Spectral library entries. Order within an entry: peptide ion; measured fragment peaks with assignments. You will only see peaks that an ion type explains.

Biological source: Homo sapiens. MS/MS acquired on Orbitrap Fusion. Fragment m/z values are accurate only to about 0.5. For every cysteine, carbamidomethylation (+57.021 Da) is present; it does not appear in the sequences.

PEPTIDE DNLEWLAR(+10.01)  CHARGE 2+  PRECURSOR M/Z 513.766
159.0 ... 0.15 <immonium W> | 167.1 ... 0.09 <y1-H2O+> | 185.1 ... 0.56 <y1+> | 202.1 ... 0.17 <a2+> | 212.1 ... 0.14 <b2-H2O+>
213.1 ... 0.18 <b2-NH3+> | 230.0 ... 0.76 <b2+> | 238.1 ... 0.11 <y2-H2O+> | 256.1 ... 0.21 <y2+> | 326.1 ... 0.07 <b3-NH3+>
343.1 ... 0.08 <b3+> | 351.2 ... 0.08 <y3-H2O+> | 369.2 ... 0.28 <y3+> | 555.3 ... 1.00 <y4+> | 556.3 ... 0.28 <y4+ iso1>
666.3 ... 0.18 <y5-H2O+> | 684.4 ... 0.66 <y5+> | 685.3 ... 0.25 <y5+ iso1> | 797.4 ... 0.36 <y6+> | 798.4 ... 0.19 <y6+ iso1>
Match probability: 0.99

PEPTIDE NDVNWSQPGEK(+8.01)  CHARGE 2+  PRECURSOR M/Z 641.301
137.2 ... 0.11 <y1-H2O+> | 155.1 ... 0.12 <y1+> | 159.0 ... 0.12 <immonium W> | 202.1 ... 0.15 <a2+> | 230.1 ... 0.53 <b2+>
284.1 ... 0.20 <y2+> | 301.1 ... 0.10 <a3+> | 312.1 ... 0.12 <b3-NH3+> | 329.1 ... 0.27 <b3+> | 341.2 ... 0.09 <y3+>
438.2 ... 1.00 <y4+> | 439.2 ... 0.13 <y4+ iso1> | 549.3 ... 0.13 <y5-NH3+> | 653.3 ... 0.22 <y6+> | 839.4 ... 0.20 <y7+>
840.4 ... 0.09 <y7+ iso1> | 953.5 ... 0.22 <y8+> | 954.4 ... 0.11 <y8+ iso1>
Match probability: 0.99

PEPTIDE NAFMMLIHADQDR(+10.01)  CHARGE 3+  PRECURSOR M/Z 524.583
158.1 ... 0.85 <a2+> | 185.2 ... 0.35 <y1+> | 251.1 ... 0.37 <y6+++> | 333.2 ... 0.17 <b3+> | 376.3 ... 0.94 <y6++>
410.2 ... 0.25 <y3-H2O+> | 428.2 ... 0.41 <y3+> | 432.9 ... 0.22 <y7++> | 489.4 ... 0.21 <y8++> | 543.3 ... 0.21 <y4+>
554.9 ... 0.25 <y9++> | 614.3 ... 0.67 <y5+> | 615.3 ... 0.20 <y5+ iso1> | 620.5 ... 0.23 <y10++> | 751.4 ... 1.00 <y6+>
752.4 ... 0.39 <y6+ iso1> | 864.4 ... 0.48 <y7+> | 865.4 ... 0.24 <y7+ iso1> | 977.5 ... 0.27 <y8+> | 978.5 ... 0.14 <y8+ iso1>
1108.6 ... 0.20 <y9+> | 1109.5 ... 0.12 <y9+ iso1>
Match probability: 0.99

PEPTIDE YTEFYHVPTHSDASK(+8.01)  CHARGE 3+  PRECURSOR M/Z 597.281
155.1 ... 0.18 <y1+> | 237.1 ... 0.57 <a2+> | 247.1 ... 0.19 <b2-H2O+> | 258.2 ... 0.17 <y5++> | 265.1 ... 0.15 <b2+>
313.2 ... 0.13 <y3+> | 498.2 ... 0.26 <y5-NH3+> | 515.3 ... 0.21 <y5+> | 652.4 ... 0.21 <y6+> | 753.4 ... 0.14 <y7+>
832.4 ... 0.18 <y8-H2O+> | 850.4 ... 1.00 <y8+> | 851.4 ... 0.42 <y8+ iso1> | 949.4 ... 0.23 <y9+> | 950.5 ... 0.17 <y9+ iso1>
Match probability: 0.99